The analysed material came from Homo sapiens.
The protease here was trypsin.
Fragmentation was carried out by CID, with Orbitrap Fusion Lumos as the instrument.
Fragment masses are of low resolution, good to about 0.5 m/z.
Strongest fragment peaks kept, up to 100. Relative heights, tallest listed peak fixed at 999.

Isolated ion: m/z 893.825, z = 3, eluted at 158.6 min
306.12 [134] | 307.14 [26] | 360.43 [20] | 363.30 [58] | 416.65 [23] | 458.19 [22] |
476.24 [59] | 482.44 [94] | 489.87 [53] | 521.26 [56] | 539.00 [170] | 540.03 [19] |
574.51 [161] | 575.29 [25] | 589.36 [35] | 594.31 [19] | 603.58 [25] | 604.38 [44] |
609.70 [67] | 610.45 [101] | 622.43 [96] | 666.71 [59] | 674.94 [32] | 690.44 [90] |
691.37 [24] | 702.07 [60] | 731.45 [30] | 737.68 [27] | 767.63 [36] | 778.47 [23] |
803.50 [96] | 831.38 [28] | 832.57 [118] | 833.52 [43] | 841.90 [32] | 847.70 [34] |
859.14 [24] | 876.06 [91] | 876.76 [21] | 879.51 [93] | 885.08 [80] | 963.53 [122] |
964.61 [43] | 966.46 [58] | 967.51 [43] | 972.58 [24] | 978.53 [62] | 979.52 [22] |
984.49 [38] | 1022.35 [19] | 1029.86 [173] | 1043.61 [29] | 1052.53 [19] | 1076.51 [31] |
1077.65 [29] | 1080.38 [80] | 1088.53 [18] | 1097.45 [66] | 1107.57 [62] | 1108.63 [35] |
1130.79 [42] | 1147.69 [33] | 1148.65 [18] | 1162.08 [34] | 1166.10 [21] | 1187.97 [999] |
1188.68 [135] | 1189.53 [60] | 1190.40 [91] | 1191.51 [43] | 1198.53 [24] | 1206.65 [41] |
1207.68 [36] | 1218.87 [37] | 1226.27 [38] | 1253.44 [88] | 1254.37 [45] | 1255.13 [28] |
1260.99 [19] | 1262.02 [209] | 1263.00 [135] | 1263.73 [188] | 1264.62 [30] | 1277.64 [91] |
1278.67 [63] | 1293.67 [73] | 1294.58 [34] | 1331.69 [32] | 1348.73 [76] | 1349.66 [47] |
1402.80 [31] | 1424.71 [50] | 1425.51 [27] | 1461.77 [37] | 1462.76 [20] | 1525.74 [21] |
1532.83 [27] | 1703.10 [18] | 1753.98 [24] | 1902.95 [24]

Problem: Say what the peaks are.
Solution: y2+ 306.12, y4+ 778.47, y6+ 978.53, y6++ 489.87, y7+ 1107.57, y8+ 1206.65, y9+ 1277.64, y10+ 1348.73, y10++ 674.94, y11+ 1461.77, y11++ 731.45, y12+ 1532.83, y14++ 859.14, y17++ 1029.86, y18++ 1080.38, y20++ 1190.40, b3+ 521.26, b4+ 622.43, b6+ 832.57, b7+ 963.53, b8++ 539.00, b9+ 1147.69, b9++ 574.51, b12+ 1402.80, b12++ 702.07, b19++ 1187.97, b20++ 1253.44, y8-H2O+ 1188.68, b6+ isotope 833.52, b7+ isotope 964.61, y6+ isotope 979.52, y7+ isotope 1108.63, b9+ isotope 1148.65, y8-H2O+ isotope 1189.53, y8+ isotope 1207.68, y9+ isotope 1278.67, y10+ isotope 1349.66, y11+ isotope 1462.76

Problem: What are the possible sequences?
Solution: (tmt)-AGYTPIMLAALAAVEAEK(tmt)DMR - near certain

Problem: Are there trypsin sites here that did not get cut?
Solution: 1 (after K18).

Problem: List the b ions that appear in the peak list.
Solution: b3, b4, b6, b7, b8, b9, b12, b19 and b20.

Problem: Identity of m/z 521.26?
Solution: That's b3+ at m/z 521.26, in other words the first 3 residues (AGY), charge 1+.

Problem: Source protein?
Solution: KN motif and ankyrin repeat domain-containing protein 1 (KANK1, Q14678), residues 1195 to 1215.